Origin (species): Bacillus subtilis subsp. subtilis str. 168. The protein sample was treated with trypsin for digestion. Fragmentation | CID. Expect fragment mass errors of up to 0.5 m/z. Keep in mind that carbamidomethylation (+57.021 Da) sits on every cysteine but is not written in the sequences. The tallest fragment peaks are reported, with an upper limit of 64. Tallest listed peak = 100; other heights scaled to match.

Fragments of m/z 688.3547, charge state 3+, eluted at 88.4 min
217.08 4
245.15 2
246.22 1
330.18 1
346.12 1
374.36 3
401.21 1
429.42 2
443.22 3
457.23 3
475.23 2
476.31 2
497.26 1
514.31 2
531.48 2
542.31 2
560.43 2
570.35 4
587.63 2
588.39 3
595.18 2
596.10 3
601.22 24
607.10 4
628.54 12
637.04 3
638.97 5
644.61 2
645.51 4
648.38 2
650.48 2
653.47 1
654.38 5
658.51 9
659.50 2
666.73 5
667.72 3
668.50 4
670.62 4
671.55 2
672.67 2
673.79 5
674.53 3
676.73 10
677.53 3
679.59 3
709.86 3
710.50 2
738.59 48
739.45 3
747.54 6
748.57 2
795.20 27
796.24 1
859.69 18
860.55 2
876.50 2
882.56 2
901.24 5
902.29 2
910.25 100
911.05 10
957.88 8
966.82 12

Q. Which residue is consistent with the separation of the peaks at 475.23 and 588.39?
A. It works out to 113.16, which fits leucine or isoleucine (L/I) (residue mass 113.08).

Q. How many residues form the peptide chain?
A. 18 residues long.

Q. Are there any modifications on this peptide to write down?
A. No modification to report.

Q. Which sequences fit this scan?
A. MLTEIGEVENAEPYIRAK
Match confidence: secure, 99%

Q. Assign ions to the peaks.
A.
a2 217.08
b2 245.15
b4-H2O 457.23
b4 475.23
b5-H2O 570.35
b5 588.39
y10 2+ 596.10
y16-H2O 3+ 601.22
b12 2+ 658.51
y12 2+ 709.86
y13 2+ 738.59
y6 747.54
y6 isotope 748.57
y14 2+ 795.20
y15 2+ 859.69
y16 2+ 910.25
y17 2+ 966.82